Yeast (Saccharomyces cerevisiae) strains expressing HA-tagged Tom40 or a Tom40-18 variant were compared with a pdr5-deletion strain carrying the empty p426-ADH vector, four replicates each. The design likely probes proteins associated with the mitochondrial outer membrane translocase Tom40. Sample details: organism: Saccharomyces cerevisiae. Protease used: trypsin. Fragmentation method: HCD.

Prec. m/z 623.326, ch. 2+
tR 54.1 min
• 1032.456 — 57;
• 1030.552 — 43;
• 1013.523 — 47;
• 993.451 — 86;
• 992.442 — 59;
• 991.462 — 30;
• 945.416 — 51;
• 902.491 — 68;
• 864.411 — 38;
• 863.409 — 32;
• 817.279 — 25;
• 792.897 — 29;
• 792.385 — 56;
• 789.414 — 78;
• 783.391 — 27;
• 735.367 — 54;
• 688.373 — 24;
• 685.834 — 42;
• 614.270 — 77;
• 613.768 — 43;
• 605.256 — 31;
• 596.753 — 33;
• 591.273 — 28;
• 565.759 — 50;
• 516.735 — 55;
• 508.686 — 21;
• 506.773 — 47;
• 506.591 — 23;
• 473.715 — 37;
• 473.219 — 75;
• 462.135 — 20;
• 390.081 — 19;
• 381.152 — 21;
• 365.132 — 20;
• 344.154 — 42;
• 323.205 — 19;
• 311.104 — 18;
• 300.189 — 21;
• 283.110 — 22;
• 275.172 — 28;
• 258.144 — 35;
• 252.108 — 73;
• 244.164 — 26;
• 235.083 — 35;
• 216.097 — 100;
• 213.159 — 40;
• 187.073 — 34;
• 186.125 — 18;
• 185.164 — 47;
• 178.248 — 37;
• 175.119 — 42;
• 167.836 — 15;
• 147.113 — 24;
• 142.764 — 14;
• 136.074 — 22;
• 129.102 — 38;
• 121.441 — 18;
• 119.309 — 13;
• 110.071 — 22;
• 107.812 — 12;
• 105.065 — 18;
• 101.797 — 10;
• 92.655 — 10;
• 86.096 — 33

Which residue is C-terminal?
Lysine, K.

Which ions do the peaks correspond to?
147.11 -> y1 +K, 275.17 -> y2 +Q, 688.37 -> y6, 789.41 -> y7 +T, 902.49 -> y8 +L, 1030.55 -> y9 +Q, 216.10 -> b2 +SQ, 344.15 -> b3 +Q, 129.10 -> y1-H2O, 258.14 -> y2-NH3, 1013.52 -> y9-NH3, 506.77 -> y9-H2O++, 86.10 -> imm. L/I

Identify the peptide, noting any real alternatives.
#1 SQQLTNDAIQK [0.99]

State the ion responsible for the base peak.
m/z 216.097 corresponds to b2, i.e. the first 2 residues (SQ), charge 1+.

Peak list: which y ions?
y1, y2, y6, y7, y8 and y9.